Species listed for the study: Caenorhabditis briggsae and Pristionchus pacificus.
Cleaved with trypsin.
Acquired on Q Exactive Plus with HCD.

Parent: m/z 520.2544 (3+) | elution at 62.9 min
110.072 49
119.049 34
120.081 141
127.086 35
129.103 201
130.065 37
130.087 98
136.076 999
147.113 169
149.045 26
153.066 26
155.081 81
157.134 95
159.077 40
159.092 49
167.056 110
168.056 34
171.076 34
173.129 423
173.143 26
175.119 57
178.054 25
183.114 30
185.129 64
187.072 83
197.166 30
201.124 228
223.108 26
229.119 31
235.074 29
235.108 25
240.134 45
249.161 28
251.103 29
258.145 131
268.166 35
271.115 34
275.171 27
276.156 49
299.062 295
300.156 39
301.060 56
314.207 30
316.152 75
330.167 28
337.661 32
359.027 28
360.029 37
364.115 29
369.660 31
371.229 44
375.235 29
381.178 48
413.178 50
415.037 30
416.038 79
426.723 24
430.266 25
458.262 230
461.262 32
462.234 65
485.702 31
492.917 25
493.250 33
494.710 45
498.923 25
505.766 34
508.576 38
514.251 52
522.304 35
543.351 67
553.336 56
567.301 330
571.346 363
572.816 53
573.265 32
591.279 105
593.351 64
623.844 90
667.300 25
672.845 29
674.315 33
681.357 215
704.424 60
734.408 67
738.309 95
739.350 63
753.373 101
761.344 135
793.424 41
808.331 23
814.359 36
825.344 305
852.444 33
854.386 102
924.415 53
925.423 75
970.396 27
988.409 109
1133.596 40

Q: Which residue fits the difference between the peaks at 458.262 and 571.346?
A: That is a gap of 113.084, so it matches leucine or isoleucine (L/I) (residue mass 113.084).

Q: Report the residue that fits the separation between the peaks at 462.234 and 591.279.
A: The gap amounts to 129.045; the matching residue is glutamate (E) at residue mass 129.043.

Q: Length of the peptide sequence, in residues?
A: Residue count: 12.

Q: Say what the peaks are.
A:
136.076 → immonium Y
571.346 → b5+
825.344 → y6+
458.262 → b4+
129.103 → y1-H2O+
147.113 → y1+
761.344 → y6-CH4SO+
258.145 → b2+
988.409 → y7+
591.279 → y4+
130.087 → y1-NH3+
738.309 → y5+
543.351 → a5+
734.408 → b6+
462.234 → y3+
553.336 → b5-H2O+
924.415 → y7-CH4SO+
514.251 → parent-H2O+++
413.178 → y6++
159.092 → immonium W
276.156 → y2+
381.178 → y6-CH4SO++
494.710 → y7++
240.134 → b2-H2O+
674.315 → y5-CH4SO+
337.661 → y5-CH4SO++
573.265 → y4-H2O+
485.702 → y7-H2O++
369.660 → y5++
314.207 → SLL internal
364.115 → SM[Oxidation]E internal
330.167 → ESL internal
970.396 → y7-H2O+
223.108 → y3-NH3++
498.923 → parent-CH4SO+++
430.266 → a4+

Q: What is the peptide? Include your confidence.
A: KESLLYSM[Oxidation]EWEK, 99%

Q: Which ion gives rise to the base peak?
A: The peak at m/z 136.076 is the ion immonium Y, which here means the immonium ion of tyrosine.

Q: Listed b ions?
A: b2, b4, b5 and b6.

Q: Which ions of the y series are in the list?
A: y1, y2, y3, y4, y5, y6 and y7.

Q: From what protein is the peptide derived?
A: Vit-6 (WBGene00278499, A0A2A6BXK3, Pristionchus pacificus), residues 335 to 346; it is shared, with other genes numbering 1.